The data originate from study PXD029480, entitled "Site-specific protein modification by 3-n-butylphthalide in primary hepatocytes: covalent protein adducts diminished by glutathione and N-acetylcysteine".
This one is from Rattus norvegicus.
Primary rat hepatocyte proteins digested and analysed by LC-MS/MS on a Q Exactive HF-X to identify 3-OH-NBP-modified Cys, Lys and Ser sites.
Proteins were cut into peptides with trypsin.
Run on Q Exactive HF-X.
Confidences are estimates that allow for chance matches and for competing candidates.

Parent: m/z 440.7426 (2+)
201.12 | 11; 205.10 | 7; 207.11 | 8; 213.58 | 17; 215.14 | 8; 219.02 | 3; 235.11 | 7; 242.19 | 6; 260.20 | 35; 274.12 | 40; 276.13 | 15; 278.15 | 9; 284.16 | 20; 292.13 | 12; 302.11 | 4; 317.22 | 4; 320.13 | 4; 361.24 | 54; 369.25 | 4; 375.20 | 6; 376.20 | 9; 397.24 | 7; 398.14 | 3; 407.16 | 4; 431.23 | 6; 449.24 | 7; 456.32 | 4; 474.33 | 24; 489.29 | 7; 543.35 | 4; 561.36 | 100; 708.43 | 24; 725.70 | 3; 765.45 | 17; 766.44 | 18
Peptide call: NYELTLK
Posterior probability: 90%
Mods: none | Chemical formula: C40H65N9O13 | Explained intensity: 28% | Backbone bonds with an ion: 4 of 6 | From protein: Apolipoprotein B-100 (Apob, Q7TMA5) | Location: 1533-1539 | Organism: Rattus norvegicus | Precursor neutral mass: 879.471 Da | Peptide ends: one end was not made by the enzyme
Labelled peaks:
* 242.19 = y2-H2O+
* 260.20 = y2+
* 361.24 = y3+
* 407.16 = b3+
* 456.32 = y4-H2O+
* 474.33 = y4+
* 766.44 = y6+